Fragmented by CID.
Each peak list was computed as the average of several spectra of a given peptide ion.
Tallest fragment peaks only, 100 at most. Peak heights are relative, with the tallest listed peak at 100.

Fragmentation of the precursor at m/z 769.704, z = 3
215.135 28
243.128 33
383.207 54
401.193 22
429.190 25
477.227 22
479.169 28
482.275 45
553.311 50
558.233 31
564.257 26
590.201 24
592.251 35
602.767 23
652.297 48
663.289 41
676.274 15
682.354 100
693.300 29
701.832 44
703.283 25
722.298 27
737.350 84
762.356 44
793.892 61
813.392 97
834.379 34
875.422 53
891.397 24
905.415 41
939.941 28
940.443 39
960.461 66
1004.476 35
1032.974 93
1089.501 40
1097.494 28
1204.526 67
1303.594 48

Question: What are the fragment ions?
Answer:
383.207  y3+ +HAR
482.275  y4+ +V
553.311  y5+ +A
682.354  y6+ +E
813.392  y7+ +M
960.461  y8+ +F
1089.501  y9+ +E
1204.526  y10+ +D
602.767  y10++
1303.594  y11+ +V
652.297  y11++
701.832  y12++ +V
737.350  y13++ +A
793.892  y14++ +L
875.422  y15++ +Y
939.941  y16++ +E
1032.974  y18++ +GE
1097.494  y19++ +E
243.128  b2+ +LE
429.190  b4+ +GE
558.233  b5+ +E
834.379  b7+ +YL
905.415  b8+ +A
1004.476  b9+ +V
703.283  b6-H2O+
215.135  a2+
401.193  a4+
477.227  int(EYLA)
479.169  int(GEEY)
940.443  y16++ iso1

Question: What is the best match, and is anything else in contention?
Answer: LEGEEYLAVVDEFMEAVHAR
Reliability: near certain, 99%

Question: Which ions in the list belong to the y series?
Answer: y3, y4, y5, y6, y7, y8, y9, y10, y11, y12, y13, y14, y15, y16, y18 and y19.

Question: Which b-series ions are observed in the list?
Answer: b2, b4, b5, b7, b8 and b9.

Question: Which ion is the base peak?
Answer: m/z 682.354 corresponds to y6+, i.e. the last 6 residues (EAVHAR), charge 1+.